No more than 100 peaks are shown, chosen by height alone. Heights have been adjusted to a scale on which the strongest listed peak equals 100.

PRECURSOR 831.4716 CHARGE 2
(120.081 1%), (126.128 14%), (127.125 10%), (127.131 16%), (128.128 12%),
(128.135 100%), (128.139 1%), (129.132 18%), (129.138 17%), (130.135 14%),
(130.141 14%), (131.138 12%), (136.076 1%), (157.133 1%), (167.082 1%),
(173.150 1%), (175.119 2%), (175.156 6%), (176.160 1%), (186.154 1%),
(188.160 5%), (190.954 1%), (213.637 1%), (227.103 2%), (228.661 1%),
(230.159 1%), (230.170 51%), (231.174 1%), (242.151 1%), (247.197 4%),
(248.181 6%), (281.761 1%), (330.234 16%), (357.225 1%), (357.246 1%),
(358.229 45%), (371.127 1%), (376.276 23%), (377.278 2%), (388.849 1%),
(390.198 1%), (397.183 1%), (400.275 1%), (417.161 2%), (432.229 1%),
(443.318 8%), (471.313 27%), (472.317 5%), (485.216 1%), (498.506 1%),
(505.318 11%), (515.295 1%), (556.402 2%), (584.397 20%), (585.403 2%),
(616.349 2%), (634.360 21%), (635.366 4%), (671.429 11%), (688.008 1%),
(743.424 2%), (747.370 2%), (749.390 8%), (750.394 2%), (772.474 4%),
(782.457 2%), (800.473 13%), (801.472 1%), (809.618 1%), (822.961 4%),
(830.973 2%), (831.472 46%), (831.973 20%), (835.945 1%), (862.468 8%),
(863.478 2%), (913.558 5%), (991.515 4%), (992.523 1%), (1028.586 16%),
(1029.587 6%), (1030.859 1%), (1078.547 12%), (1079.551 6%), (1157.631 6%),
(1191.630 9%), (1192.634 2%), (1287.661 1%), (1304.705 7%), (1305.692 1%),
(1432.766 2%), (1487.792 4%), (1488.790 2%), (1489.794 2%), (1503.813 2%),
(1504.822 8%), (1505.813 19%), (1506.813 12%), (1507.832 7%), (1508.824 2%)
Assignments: 376.276 (y1 +K[TMT6plex]), 505.318 (y2 +E), 634.360 (y3 +E), 749.390 (y4 +D), 862.468 (y5 +L), 991.515 (y6 +E), 1078.547 (y7 +S), 1191.630 (y8 +L), 1304.705 (y9 +L), 358.229 (b1 +[TMT6plex]-Q), 471.313 (b2 +L), 584.397 (b3 +L), 671.429 (b4 +S), 800.473 (b5 +E), 913.558 (b6 +L), 1028.586 (b7 +D), 1157.631 (b8 +E), 616.349 (y3-H2O), 782.457 (b5-H2O), 330.234 (a1), 443.318 (a2), 556.402 (a3), 772.474 (a5), 822.961 (p-NH3 2+), 831.472 (p 2+), 230.170 (intact tag), 126.128 (tag reporter), 127.125 (tag reporter), 127.131 (tag reporter), 128.128 (tag reporter), 128.135 (tag reporter), 128.139 (tag reporter), 129.132 (tag reporter), 129.138 (tag reporter), 130.135 (tag reporter), 130.141 (tag reporter), 131.138 (tag reporter), 231.174 (intact tag isotope), 377.278 (y1 isotope), 472.317 (b2 isotope), 585.403 (b3 isotope), 635.366 (y3 isotope), 750.394 (y4 isotope), 801.472 (b5 isotope), 831.973 (p 2+ isotope), 863.478 (y5 isotope), 992.523 (y6 isotope), 1029.587 (b7 isotope), 1079.551 (y7 isotope), 1192.634 (y8 isotope)
Proposed sequence: [TMT6plex]-QLLSELDEEK[TMT6plex]
P(correct): 99%
Also possible: none
Modified residues: a TMT 6/10/11-plex tag on the N-terminus and a TMT 6/10/11-plex tag on K10
Elemental formula: C67[13C]8H126N14[15N]2O25
Precursor mass error: -0.2 ppm
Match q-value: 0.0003

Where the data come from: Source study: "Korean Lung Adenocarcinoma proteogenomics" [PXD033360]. Origin (species): Homo sapiens. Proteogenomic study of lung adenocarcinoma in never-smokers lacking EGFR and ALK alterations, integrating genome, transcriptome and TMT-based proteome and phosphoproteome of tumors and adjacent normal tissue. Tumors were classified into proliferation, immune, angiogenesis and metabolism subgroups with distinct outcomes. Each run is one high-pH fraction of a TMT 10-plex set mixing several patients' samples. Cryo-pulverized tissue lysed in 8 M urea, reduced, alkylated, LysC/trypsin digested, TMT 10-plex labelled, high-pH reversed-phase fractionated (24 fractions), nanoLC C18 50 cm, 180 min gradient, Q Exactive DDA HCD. Conditions of this sample: material: lung tissue; clinical group: never-smoker lung adenocarcinoma without EGFR or ALK alteration; extract: tryptic peptides, high-pH reversed-phase fraction, global proteome; fraction: 6. Proteins were subjected to digestion with trypsin. The peptide ions were fragmented by HCD; the mass spectrometer was Q Exactive.